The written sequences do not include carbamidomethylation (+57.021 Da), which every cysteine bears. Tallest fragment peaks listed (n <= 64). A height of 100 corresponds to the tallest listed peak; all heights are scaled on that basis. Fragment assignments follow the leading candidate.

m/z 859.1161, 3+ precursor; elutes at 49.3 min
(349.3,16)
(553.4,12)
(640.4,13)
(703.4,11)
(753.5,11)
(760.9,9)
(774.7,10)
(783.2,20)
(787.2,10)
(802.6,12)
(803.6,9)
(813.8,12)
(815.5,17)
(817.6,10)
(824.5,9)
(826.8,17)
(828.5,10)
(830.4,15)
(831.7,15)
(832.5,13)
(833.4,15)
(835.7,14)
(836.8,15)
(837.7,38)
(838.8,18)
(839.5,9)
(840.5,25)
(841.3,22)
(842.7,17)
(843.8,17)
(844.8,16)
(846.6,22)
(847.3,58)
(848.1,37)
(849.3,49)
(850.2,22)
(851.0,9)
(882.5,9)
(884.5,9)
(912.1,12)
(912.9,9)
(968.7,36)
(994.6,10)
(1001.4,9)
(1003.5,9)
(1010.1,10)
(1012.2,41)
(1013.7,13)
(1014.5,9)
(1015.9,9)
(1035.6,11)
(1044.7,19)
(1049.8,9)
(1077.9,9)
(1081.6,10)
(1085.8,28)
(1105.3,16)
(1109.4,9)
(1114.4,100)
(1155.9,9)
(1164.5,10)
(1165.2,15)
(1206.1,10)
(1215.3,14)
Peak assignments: 349.3: y(3), 553.4: y(5), 640.4: y(6), 753.5: y(7), 882.5: y(8), 1035.6: b(9), 847.3: b(16)++, 912.1: b(17)++, 968.7: b(18)++, 1012.2: b(19)++, 1085.8: b(20)++, 1114.4: b(21)++, 1164.5: b(22)++
Best hit: FSELTSEKLGFAGVVQEISFGTTK
Confidence in the match: 99%
Lower-ranked matches: none found
PTMs: none
Explained intensity: 32%
Bond coverage: 8 of 23
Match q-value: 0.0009
Protein match: T-complex protein 1 subunit epsilon (Cct5, P80316)
Neutral mass: 2574.326 Da
Stretches of unproven order: F1-L9, G10-Q16, T23-K24

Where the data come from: The sample is from Mus musculus. Conditions of this sample: run type: fraction series; material: bone marrow-derived macrophage conditioned medium; medium: serum-free medium; time: 24 hours culture; extract: SDS-PAGE gel slices, in-gel trypsin digest. Enzymatic digestion was performed using trypsin. MS instrument: LTQ Orbitrap. MS2 resolution: low (0.5 m/z tolerance).